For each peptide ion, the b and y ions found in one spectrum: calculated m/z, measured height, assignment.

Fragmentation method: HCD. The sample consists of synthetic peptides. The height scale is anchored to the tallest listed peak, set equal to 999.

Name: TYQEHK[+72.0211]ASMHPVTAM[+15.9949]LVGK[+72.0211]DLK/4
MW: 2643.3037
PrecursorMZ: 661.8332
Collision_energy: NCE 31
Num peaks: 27
147.113 442 y1
188.116 17 y3^2+
260.197 138 y2
265.118 76 b2
375.224 119 y3
543.290 59 y14^3+
572.300 109 y15^3+
600.940 102 b15^3+
632.361 999 y5
662.685 178 y17^3+
708.371 83 y18^3+
731.430 296 y6
741.346 179 b12^2+
751.385 425 y19^3+
757.370 57 b19^3+
791.870 157 b13^2+
827.388 278 b14^2+
833.407 20 b21^3+
844.514 101 y7
900.906 411 b15^2+
930.432 19 b7
957.448 152 b16^2+
1035.493 57 b18^2+
1135.551 8 b19^2+
1148.504 44 b9
1190.604 30 y20^2+
1249.606 22 b21^2+

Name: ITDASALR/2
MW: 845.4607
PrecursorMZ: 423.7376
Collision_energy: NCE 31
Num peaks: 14
175.119 127 y1
215.139 211 b2
288.203 24 y2
316.672 4 y6^2+
330.166 37 b3
359.240 55 y3
367.196 14 y7^2+
401.203 17 b4
446.272 190 y4
488.235 3 b5
517.309 398 y5
559.272 7 b6
632.336 999 y6
733.384 804 y7

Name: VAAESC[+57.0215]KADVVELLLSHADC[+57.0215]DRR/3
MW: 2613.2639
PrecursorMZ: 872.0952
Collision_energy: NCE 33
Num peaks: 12
171.113 211 b2
175.119 871 y1
242.150 227 b3
911.972 379 b17^2+
929.401 256 y7
1129.517 881 y9
1242.601 992 y10
1259.594 999 b12
1355.685 508 y11
1372.678 405 b13
1485.762 257 b14
1685.878 390 b16

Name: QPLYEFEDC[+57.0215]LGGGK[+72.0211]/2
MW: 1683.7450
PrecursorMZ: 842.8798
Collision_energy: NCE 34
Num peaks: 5
226.119 287 b2
339.203 134 b3
907.420 247 b7
1022.447 999 b8
1466.626 97 b13

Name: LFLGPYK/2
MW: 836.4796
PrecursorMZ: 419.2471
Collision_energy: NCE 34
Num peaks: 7
147.113 829 y1
261.160 542 b2
310.176 189 y2
407.229 599 y3
464.250 999 y4
577.334 640 y5
724.403 335 y6

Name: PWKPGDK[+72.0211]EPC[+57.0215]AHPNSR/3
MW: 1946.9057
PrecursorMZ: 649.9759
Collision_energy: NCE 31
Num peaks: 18
175.119 999 y1
284.139 535 b2
305.656 13 y5^2+
376.194 35 y3
412.234 93 b3
473.247 407 y4
505.751 84 b8^2+
509.287 5 b4
610.306 154 y5
669.811 244 b11^2+
681.336 65 b6
681.343 65 y6
691.810 12 y11^2+
768.847 5 y13^2+
841.373 83 y7
843.888 36 b14^2+
938.426 8 y8
1010.494 49 b8

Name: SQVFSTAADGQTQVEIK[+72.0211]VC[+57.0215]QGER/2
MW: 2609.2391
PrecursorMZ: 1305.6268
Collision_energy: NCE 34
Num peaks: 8
175.119 275 y1
216.098 999 b2
315.166 583 b3
361.183 192 y3
462.235 159 b4
489.242 113 y4
1703.838 67 y14
1961.981 64 b18

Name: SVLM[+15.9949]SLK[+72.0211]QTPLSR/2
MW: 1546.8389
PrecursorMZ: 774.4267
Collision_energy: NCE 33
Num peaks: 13
175.119 999 y1
187.108 384 b2
262.151 144 y2
300.192 201 b3
351.201 130 y6^2+
375.235 117 y3
447.227 79 b4
472.288 650 y4
573.336 331 y5
701.394 384 y6
901.510 324 y7
1014.594 185 y8
1101.626 167 y9

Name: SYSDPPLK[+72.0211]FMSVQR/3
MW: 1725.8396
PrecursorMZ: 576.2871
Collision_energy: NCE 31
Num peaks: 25
175.119 512 y1
251.103 382 b2
303.178 126 y2
310.663 47 y5^2+
338.135 42 b3
402.246 158 y3
453.162 87 b4
480.737 6 b8^2+
484.255 11 y7^2+
489.278 684 y4
550.214 162 b5
589.324 94 y9^2+
620.318 653 y5
637.850 805 y10^2+
647.267 71 b6
695.363 21 y11^2+
738.879 12 y12^2+
760.351 299 b7
767.387 999 y6
960.467 188 b8
967.503 177 y7
1080.587 8 y8
1107.536 83 b9
1177.640 105 y9
1274.693 17 y10

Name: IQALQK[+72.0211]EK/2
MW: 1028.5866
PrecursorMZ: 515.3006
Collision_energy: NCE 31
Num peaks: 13
147.113 109 y1
242.150 457 b2
276.155 68 y2
313.187 207 b3
359.211 29 y5^2+
377.727 1 b6^2+
394.729 3 y6^2+
458.759 25 y7^2+
476.271 238 y3
604.330 177 y4
717.414 173 y5
788.451 999 y6
916.510 137 y7

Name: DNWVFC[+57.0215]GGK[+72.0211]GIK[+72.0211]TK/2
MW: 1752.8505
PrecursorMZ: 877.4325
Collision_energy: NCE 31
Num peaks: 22
147.113 250 y1
230.077 826 b2
248.160 289 y2
416.156 999 b3
438.263 35 y7^2+
448.277 735 y3
515.225 269 b4
561.361 37 y4
618.382 453 y5
653.798 19 b11^2+
662.293 23 b5
753.856 19 b12^2+
762.898 14 y12^2+
818.498 145 y6
819.919 22 y13^2+
875.520 146 y7
879.345 34 b7
932.541 635 y8
1092.572 4 y9
1193.504 7 b10
1306.589 3 b11
1506.705 2 b12

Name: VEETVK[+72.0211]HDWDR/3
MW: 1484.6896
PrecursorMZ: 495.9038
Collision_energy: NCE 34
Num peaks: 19
175.119 855 y1
229.118 535 b2
290.146 110 y2
296.130 18 y4^2+
358.161 20 b3
364.659 186 y5^2+
459.209 31 b4
464.717 368 y6^2+
476.225 476 y3
514.251 172 y7^2+
564.775 206 y8^2+
591.252 498 y4
629.297 153 y9^2+
693.818 137 y10^2+
728.311 999 y5
928.427 704 y6
1010.479 12 b8
1027.496 215 y7
1128.543 123 y8

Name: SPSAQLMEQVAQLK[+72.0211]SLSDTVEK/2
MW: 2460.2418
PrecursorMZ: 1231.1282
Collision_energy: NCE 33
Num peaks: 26
147.113 317 y1
185.092 373 b2
272.124 225 b3
276.155 255 y2
343.161 294 b4
375.224 137 y3
471.220 715 b5
476.271 399 y4
584.304 650 b6
591.298 232 y5
678.330 693 y6
715.344 213 b7
791.415 223 y7
844.387 258 b8
878.447 999 y8
972.445 288 b9
1071.514 204 b10
1078.563 721 y9
1142.551 135 b11
1191.647 452 y10
1319.705 226 y11
1390.742 775 y12
1489.811 309 y13
1617.869 227 y14
1746.912 188 y15
1877.953 172 y16

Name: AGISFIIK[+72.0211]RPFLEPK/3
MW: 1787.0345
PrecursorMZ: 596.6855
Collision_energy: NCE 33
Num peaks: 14
147.113 421 y1
242.150 102 b3
244.166 999 y2
329.182 94 b4
443.761 71 y7^2+
543.819 111 y8^2+
600.361 277 y9^2+
656.903 341 y10^2+
730.437 450 y11^2+
773.953 989 y12^2+
830.495 77 y13^2+
859.006 127 y14^2+
1086.631 152 y8
1199.715 150 y9